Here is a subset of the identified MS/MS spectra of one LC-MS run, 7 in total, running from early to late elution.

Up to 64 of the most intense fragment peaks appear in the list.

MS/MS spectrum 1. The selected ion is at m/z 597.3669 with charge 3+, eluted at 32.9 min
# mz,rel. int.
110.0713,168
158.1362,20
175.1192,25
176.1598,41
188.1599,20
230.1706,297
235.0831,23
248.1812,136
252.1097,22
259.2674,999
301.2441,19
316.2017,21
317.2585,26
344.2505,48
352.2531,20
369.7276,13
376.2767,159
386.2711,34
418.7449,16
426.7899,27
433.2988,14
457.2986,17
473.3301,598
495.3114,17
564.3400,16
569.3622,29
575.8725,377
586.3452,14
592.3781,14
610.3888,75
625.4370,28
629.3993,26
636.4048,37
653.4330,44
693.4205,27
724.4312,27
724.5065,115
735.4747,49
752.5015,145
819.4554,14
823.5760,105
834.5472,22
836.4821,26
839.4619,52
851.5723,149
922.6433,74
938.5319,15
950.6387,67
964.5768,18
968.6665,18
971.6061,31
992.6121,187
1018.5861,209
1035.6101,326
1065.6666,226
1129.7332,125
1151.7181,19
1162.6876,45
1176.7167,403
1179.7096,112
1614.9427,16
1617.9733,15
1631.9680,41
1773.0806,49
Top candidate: [TMT6plex]-RPVAVVVN[Deamidated]NHPK[TMT6plex] via the M+1 peak [90%]
Modifications: a TMT 6/10/11-plex tag on the N-terminus, deamidation on N8 and a TMT 6/10/11-plex tag on K12
Taxon: Bacillus subtilis
Order not shown by the fragments: P2-A4
Peak annotations: 376.2767: y1, 473.3301: y2, 610.3888: y3, 724.4312: y4, 839.4619: y5, 938.5319: y6, 386.2711: b1, 653.4330: b4, 752.5015: b5, 851.5723: b6, 950.6387: b7, 1065.6666: b8, 1179.7096: b9, 592.3781: y3-18, 636.4048: b4-17, 735.4747: b5-17, 834.5472: b6-17, 1162.6876: b9-17, 625.4370: a4, 724.5065: a5, 823.5760: a6, 922.6433: a7, 1151.7181: a9, 110.0713: immonium H, 230.1706: intact tag

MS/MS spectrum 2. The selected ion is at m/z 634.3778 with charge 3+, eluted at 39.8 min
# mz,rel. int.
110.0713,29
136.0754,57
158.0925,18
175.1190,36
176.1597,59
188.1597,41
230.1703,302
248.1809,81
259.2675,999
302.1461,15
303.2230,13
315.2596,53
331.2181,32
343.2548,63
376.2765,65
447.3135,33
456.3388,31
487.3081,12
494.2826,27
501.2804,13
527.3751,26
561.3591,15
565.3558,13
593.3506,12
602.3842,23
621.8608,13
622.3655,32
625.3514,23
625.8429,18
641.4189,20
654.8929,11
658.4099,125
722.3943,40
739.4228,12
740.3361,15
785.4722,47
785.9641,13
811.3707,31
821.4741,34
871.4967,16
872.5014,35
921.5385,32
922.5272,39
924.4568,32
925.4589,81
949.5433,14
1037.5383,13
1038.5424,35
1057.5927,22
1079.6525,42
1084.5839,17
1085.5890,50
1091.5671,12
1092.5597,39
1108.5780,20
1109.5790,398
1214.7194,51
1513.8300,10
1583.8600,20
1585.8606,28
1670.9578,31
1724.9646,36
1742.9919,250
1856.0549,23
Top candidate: [TMT6plex]-TYVEK[TMT6plex]YPNAK[TMT6plex] via the M+1 peak [90%]
Modifications: a TMT 6/10/11-plex tag on the N-terminus, a TMT 6/10/11-plex tag on K5 and a TMT 6/10/11-plex tag on K10
Taxon: Bacillus subtilis
Order not shown by the fragments: none
Peak annotations: 376.2765: y1, 447.3135: y2, 561.3591: y3, 658.4099: y4, 821.4741: y5, 331.2181: b1, 494.2826: b2, 593.3506: b3, 722.3943: b4, 1079.6525: b5, 621.8608: b6^2+, 303.2230: a1, 565.3558: a3, 136.0754: immonium Y, 230.1703: intact tag, 622.3655: b6^2+ iso1

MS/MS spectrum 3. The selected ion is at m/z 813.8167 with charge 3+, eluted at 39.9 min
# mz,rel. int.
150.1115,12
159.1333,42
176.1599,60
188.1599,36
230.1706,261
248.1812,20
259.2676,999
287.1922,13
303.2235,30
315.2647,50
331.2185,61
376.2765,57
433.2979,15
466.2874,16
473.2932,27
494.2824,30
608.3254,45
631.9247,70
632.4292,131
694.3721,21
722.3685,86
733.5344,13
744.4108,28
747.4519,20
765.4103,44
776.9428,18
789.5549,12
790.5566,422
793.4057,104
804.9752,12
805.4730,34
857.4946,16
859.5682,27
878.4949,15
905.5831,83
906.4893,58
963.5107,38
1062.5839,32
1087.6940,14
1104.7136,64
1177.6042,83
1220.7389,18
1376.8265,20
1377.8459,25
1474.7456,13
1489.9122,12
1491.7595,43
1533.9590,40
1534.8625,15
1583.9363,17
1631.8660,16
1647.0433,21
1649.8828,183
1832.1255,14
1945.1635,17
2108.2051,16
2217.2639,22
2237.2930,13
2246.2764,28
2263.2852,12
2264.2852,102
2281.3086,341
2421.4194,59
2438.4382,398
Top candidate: [TMT6plex]-TYNNAIGVDK[TMT6plex]N[Deamidated]GK[TMT6plex]K[TMT6plex] [99%]
Modifications: a TMT 6/10/11-plex tag on the N-terminus, a TMT 6/10/11-plex tag on K10, deamidation on N11, a TMT 6/10/11-plex tag on K13 and a TMT 6/10/11-plex tag on K14
Taxon: Bacillus subtilis
Order not shown by the fragments: none
Peak annotations: 376.2765: y1, 733.5344: y2, 790.5566: y3, 905.5831: y4, 631.9247: y5^2+, 1533.9590: y8, 1647.0433: y9, 1832.1255: y11, 331.2185: b1, 494.2824: b2, 608.3254: b3, 722.3685: b4, 793.4057: b5, 906.4893: b6, 963.5107: b7, 1062.5839: b8, 1177.6042: b9, 1534.8625: b10, 1649.8828: b11, 303.2235: a1, 466.2874: a2, 694.3721: a4, 765.4103: a5, 878.4949: a6, 230.1706: intact tag

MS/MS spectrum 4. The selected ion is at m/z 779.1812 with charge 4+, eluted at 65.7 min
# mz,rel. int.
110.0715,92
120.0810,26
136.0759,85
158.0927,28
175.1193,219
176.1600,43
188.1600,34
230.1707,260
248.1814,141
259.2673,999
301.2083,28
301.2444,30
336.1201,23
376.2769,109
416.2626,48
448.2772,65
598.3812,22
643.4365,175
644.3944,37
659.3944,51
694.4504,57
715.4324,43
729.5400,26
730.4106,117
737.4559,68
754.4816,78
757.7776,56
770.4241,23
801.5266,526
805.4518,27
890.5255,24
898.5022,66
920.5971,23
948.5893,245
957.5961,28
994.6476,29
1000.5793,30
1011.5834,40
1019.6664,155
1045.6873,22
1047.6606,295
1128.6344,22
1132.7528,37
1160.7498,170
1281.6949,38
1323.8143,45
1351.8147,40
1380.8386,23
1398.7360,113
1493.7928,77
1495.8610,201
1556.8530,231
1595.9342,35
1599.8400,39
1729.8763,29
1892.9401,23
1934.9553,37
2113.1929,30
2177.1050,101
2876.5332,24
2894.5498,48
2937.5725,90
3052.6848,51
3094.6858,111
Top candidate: [TMT6plex]-VK[TMT6plex]DFVLYGDVTGETYPDGRPIRR via the M+2 peak [90%]
Modifications: a TMT 6/10/11-plex tag on the N-terminus and a TMT 6/10/11-plex tag on K2
Taxon: Bacillus subtilis
Order not shown by the fragments: V1-D3, V10-D17, G18-R22
Peak annotations: 175.1193: y1, 754.4816: y6, 801.5266: b3, 948.5893: b4, 1047.6606: b5, 1160.7498: b6, 1323.8143: b7, 1380.8386: b8, 1495.8610: b9, 2937.5725: b22, 158.0927: y1-17, 737.4559: y6-17, 1398.7360: y12-18, 1599.8400: y14-17, 1934.9553: y17-17, 301.2444: a1, 920.5971: a4, 1019.6664: a5, 1132.7528: a6, 336.1201: int. YGD, 120.0810: immonium F, 136.0759: immonium Y, 230.1707: intact tag

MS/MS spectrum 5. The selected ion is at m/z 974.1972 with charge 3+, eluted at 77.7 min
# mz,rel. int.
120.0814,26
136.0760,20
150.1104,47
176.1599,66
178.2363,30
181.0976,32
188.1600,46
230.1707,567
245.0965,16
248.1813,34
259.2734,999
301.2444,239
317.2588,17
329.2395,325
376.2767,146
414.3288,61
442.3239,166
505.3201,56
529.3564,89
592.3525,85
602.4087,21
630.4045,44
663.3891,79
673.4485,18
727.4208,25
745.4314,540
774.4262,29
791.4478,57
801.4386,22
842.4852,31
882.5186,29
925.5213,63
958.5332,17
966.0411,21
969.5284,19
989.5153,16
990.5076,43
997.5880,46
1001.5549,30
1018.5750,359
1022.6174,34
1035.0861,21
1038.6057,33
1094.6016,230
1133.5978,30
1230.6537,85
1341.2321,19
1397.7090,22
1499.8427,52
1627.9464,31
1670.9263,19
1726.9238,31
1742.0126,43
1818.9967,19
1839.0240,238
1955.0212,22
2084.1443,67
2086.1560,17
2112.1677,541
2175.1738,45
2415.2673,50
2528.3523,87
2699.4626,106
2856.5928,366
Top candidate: [TMT6plex]-VISTDPM[Oxidation]IFATIRPN[Deamidated]NIQASEK[TMT6plex] [98%]
Modifications: a TMT 6/10/11-plex tag on the N-terminus, oxidation on M7, deamidation on N15 and a TMT 6/10/11-plex tag on K22
Taxon: Bacillus subtilis
Order not shown by the fragments: F9-T11, I12-R13, N16-I17
Peak annotations: 376.2767: y1, 505.3201: y2, 592.3525: y3, 663.3891: y4, 791.4478: y5, 1018.5750: y7, 1133.5978: y8, 1230.6537: y9, 1499.8427: y11, 1818.9967: y14, 329.2395: b1, 442.3239: b2, 529.3564: b3, 630.4045: b4, 745.4314: b5, 842.4852: b6, 989.5153: b7, 774.4262: y5-17, 1001.5549: y7-17, 2112.1677: y17-64, 2415.2673: y20-64, 2528.3523: y21-64, 727.4208: b5-18, 925.5213: b7-64, 1038.6057: b8-64, 1839.0240: b15-64, 301.2444: a1, 414.3288: a2, 602.4087: a4, 245.0965: int. PM[Oxidation], 120.0814: immonium F, 230.1707: intact tag

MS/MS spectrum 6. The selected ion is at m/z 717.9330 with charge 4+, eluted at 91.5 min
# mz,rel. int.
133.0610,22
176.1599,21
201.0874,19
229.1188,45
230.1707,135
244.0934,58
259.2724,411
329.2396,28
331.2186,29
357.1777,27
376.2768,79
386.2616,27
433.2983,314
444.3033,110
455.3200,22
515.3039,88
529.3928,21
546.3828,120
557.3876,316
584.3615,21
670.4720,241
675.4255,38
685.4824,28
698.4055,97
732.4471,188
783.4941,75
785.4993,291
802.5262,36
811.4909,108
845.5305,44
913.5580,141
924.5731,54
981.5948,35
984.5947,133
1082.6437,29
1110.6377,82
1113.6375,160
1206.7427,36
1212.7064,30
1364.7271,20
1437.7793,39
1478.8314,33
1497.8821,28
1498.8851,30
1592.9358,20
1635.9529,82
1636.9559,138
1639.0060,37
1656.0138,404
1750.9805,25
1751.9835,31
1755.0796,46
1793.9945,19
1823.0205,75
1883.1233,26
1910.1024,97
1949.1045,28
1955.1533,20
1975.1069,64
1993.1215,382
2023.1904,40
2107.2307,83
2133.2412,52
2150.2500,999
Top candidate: [TMT6plex]-TLILDQAEVPK[TMT6plex]ENLLGEIGK[TMT6plex] via the M+1 peak [99%]
Modifications: a TMT 6/10/11-plex tag on the N-terminus, a TMT 6/10/11-plex tag on K11 and a TMT 6/10/11-plex tag on K20
Taxon: Bacillus subtilis
Order not shown by the fragments: P10-N13
Peak annotations: 376.2768: y1, 433.2983: y2, 546.3828: y3, 675.4255: y4, 732.4471: y5, 845.5305: y6, 1656.0138: y11, 1755.0796: y12, 1955.1533: y14, 331.2186: b1, 444.3033: b2, 557.3876: b3, 670.4720: b4, 785.4993: b5, 913.5580: b6, 984.5947: b7, 1113.6375: b8, 1212.7064: b9, 1910.1024: b13, 2023.1904: b14, 529.3928: a3, 201.0874: int. AE, 229.1188: int. LD, 244.0934: int. DQ, 357.1777: int. LDQ, 455.3200: int. PK[TMT6plex], 584.3615: int. PK[TMT6plex]E, 698.4055: int. PK[TMT6plex]EN, 811.4909: int. PK[TMT6plex]ENL, 924.5731: int. PK[TMT6plex]ENLL, 230.1707: intact tag

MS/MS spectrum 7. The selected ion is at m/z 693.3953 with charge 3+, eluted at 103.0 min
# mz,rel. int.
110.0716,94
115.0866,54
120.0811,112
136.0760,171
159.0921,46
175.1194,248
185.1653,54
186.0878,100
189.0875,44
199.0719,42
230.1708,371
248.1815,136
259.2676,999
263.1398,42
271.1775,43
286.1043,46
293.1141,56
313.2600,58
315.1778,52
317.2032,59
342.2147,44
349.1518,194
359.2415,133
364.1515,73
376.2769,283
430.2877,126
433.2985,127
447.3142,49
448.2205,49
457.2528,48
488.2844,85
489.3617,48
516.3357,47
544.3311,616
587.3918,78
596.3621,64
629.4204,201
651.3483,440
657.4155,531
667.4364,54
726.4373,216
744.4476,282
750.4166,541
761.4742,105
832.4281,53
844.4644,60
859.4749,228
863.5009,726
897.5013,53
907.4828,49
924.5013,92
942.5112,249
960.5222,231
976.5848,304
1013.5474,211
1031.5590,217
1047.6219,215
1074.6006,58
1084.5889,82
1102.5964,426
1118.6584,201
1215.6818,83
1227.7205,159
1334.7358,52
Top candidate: [TMT6plex]-SLNLSN[Deamidated]TAAILVYEALR [99%]
Modifications: a TMT 6/10/11-plex tag on the N-terminus and deamidation on N6
Taxon: Bacillus subtilis
Order not shown by the fragments: A15-L16
Peak annotations: 175.1194: y1, 359.2415: y3, 488.2844: y4, 651.3483: y5, 750.4166: y6, 863.5009: y7, 976.5848: y8, 1047.6219: y9, 1118.6584: y10, 1334.7358: y12, 317.2032: b1, 430.2877: b2, 544.3311: b3, 657.4155: b4, 744.4476: b5, 859.4749: b6, 960.5222: b7, 1031.5590: b8, 1102.5964: b9, 1215.6818: b10, 271.1775: y2-17, 342.2147: y3-17, 726.4373: b5-18, 942.5112: b7-18, 1013.5474: b8-18, 1084.5889: b9-18, 516.3357: a3, 629.4204: a4, 1074.6006: a9, 263.1398: int. VY, 293.1141: int. YE, 364.1515: int. YEA, 136.0760: immonium Y, 230.1708: intact tag

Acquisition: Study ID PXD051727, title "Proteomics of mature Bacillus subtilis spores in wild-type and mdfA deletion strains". The specimen is from Bacillus subtilis PY79. Proteolytic enzyme: trypsin. Data acquired on Orbitrap Fusion.